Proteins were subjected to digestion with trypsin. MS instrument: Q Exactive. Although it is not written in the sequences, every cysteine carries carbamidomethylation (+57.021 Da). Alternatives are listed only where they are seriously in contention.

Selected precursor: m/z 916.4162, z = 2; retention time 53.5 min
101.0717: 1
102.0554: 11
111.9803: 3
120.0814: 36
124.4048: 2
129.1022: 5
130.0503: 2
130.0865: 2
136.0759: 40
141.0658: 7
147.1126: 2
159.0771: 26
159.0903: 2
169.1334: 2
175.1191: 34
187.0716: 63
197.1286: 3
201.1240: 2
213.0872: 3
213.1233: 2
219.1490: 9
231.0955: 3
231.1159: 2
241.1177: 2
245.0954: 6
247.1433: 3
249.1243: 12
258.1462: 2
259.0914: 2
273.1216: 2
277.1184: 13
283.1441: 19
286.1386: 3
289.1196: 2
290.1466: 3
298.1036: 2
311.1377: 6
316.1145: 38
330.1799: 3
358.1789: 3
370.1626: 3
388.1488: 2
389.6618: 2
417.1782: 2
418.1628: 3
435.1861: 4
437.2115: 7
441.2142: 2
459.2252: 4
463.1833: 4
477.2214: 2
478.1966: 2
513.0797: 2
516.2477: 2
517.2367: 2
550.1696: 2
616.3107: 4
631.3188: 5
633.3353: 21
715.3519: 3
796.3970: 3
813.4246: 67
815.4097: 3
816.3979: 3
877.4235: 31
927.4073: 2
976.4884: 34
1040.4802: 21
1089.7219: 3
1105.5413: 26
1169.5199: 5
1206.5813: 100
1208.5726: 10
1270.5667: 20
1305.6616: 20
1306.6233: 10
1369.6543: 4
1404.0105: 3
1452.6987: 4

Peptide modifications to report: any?
Yes, record oxidation on M10.

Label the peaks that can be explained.
102.0554 imm E, 120.0814 imm F, 136.0759 imm Y, 159.0771 a2, 169.1334 int(PV-28), 175.1191 y1, 187.0716 b2, 197.1286 int(PV), 201.1240 int(VT), 213.0872 int(TE-18), 219.1490 int(FV-28), 231.0955 int(TE), 245.0954 int(PM[+15.9949]), 247.1433 int(FV), 249.1243 int(EF-28), 259.0914 int(EE), 273.1216 y2-17, 277.1184 int(EF), 290.1466 y2, 298.1036 b3-18, 316.1145 b3, 435.1861 a4, 437.2115 y3, 441.2142 int(PM[+15.9949]PV), 459.2252 int(PVFD), 463.1833 b4, 616.3107 y5-17, 633.3353 y5, 813.4246 y7-64, 877.4235 y7, 976.4884 y8-64, 1040.4802 y8, 1169.5199 y9, 1206.5813 y10-64, 1270.5667 y10, 1369.6543 y11

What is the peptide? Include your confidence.
GEEFVTEYPM[+15.9949]PVFDR [0.99]

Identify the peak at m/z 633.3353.
What appears at m/z 633.3353 is y5, namely the last 5 residues (PVFDR), charge 1+.

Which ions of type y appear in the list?
y1, y2, y3, y5, y7, y8, y9, y10 and y11.

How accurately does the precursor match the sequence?
The theoretical m/z is 916.4140, which gives an error of +2.4 ppm.